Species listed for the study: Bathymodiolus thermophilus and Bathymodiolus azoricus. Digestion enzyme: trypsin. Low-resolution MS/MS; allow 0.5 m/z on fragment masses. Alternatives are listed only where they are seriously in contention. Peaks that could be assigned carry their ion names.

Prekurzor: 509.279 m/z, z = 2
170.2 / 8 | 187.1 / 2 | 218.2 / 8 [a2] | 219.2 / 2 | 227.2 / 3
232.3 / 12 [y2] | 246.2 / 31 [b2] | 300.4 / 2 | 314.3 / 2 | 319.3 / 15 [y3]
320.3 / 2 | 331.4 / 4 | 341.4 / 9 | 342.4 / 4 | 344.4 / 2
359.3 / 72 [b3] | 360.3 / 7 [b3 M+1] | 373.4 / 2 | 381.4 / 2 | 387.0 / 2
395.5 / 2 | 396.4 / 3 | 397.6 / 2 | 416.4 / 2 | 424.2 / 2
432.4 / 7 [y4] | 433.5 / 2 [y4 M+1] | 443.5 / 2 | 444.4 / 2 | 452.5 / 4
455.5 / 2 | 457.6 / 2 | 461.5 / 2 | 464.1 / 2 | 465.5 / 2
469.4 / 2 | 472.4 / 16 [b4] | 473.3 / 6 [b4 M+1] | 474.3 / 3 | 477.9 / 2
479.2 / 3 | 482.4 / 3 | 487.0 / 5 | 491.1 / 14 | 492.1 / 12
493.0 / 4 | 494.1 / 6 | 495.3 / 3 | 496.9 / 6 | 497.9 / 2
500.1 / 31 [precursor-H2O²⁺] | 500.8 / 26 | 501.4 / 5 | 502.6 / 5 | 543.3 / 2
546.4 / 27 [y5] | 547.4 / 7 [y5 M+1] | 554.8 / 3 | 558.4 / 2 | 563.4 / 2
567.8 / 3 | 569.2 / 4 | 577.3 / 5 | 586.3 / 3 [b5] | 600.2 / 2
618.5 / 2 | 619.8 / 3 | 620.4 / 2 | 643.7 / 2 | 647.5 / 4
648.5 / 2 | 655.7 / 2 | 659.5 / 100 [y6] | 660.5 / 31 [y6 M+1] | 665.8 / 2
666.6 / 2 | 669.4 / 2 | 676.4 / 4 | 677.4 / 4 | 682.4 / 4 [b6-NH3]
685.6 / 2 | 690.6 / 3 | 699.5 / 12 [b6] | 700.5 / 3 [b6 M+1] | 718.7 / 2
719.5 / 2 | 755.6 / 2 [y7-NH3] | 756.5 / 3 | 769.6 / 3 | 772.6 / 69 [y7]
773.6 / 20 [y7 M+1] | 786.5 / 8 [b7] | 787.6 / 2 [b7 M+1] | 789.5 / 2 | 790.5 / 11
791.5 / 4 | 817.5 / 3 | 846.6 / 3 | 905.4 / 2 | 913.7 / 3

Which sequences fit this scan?
NMIINLSGR - almost certain, 99%

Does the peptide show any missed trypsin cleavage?
No missed sites.